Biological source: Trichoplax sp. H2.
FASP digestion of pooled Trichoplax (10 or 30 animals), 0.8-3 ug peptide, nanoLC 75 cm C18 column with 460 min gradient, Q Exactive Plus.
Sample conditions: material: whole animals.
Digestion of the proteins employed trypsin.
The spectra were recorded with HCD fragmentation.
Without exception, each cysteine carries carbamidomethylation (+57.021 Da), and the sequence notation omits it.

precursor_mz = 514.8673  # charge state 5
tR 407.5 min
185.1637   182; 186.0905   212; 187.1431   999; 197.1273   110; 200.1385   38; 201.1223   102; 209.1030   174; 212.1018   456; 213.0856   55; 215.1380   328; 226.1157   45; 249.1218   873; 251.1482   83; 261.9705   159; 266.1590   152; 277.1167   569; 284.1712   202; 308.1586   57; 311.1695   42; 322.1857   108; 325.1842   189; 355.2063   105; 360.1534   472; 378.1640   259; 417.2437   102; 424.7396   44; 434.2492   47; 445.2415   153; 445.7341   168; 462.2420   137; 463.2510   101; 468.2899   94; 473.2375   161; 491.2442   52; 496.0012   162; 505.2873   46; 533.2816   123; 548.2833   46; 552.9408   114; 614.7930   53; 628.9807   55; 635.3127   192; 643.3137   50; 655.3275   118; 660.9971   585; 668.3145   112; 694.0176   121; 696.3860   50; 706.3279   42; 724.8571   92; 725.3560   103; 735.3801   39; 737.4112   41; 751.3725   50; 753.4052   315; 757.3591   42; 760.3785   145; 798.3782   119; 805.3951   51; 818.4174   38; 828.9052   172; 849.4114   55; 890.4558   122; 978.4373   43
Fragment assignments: y2 +HK = 284.1712, y3 +A = 355.2063, y4 +L = 468.2899, y6 +PM = 696.3860, y7 +G = 753.4052, y8 +H = 890.4558, y8++ = 445.7341, y12++ = 668.3145, y13++ +I = 724.8571, y14++ +A = 760.3785, y15++ +H = 828.9052, y15+++ = 552.9408, y18+++ +PNI = 660.9971, y19+++ +V = 694.0176, b2 +FE = 277.1167, b3 +T = 378.1640, b4 +I = 491.2442, y2-H2O = 266.1590, y14-H2O++ = 751.3725, b3-H2O = 360.1534, b4-H2O = 473.2375, a2 = 249.1218, a4 = 463.2510, internal-TI-CO = 187.1431, internal-VP = 197.1273, internal-HA = 209.1030, internal-PN = 212.1018, internal-TI = 215.1380, internal-IH = 251.1482, internal-VPN = 311.1695, internal-IHA = 322.1857, internal-PNI = 325.1842, internal-PNIH = 462.2420, internal-PNIHA = 533.2816, y13++ iso1 = 725.3560
Peptide candidates:
- FETIVPNIHAIGDCIHGPMLAHK, probability 0.99
Formula: C115H180N32O31S2; Monoisotopic mass: 2569.2934 Da; Explained intensity: 77%; Bond coverage: 14 of 22; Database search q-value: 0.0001; Protein: dihydrolipoyl dehydrogenase (TRIADDRAFT_63944, B3RY02); Measured neutral mass: 2569.300 Da; Residues the ladder does not order: F1-E2, P6-I8, G12-I15, P18-M19, H22-K23